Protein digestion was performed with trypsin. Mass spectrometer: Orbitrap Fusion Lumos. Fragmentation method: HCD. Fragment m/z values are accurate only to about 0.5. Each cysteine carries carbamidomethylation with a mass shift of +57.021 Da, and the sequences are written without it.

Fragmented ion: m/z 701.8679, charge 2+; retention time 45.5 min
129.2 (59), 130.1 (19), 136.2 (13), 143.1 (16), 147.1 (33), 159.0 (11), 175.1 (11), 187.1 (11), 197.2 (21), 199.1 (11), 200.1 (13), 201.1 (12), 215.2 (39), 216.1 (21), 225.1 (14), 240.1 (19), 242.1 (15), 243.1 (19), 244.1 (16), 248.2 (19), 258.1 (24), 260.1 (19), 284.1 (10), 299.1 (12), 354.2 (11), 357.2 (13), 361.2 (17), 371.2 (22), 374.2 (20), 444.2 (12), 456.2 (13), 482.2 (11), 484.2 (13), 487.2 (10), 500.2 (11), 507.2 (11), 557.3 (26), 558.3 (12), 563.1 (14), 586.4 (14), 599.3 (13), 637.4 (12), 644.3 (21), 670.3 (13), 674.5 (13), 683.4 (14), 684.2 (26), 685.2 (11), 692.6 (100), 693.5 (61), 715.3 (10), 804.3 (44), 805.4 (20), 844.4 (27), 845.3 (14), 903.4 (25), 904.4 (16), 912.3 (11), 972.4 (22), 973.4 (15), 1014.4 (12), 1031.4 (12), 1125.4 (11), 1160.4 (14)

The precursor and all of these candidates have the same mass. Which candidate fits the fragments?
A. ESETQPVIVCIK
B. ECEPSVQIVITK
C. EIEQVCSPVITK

C (EIEQVCSPVITK). Matched b and y ions stand at 3 for A, 6 for B and 13 for C.

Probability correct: 0.99
Labelled peaks:
129.2 y1-H2O
147.1 y1
215.2 a2
225.1 b2-H2O
243.1 b2
248.2 y2
354.2 b3-H2O
361.2 y3
482.2 b4-H2O
500.2 b4
557.3 y5
558.3 y5 iso1
599.3 b5
637.4 y11++
644.3 y6
692.6 precursor-H2O++
804.3 y7
805.4 y7 iso1
903.4 y8
904.4 y8 iso1
1031.4 y9
1160.4 y10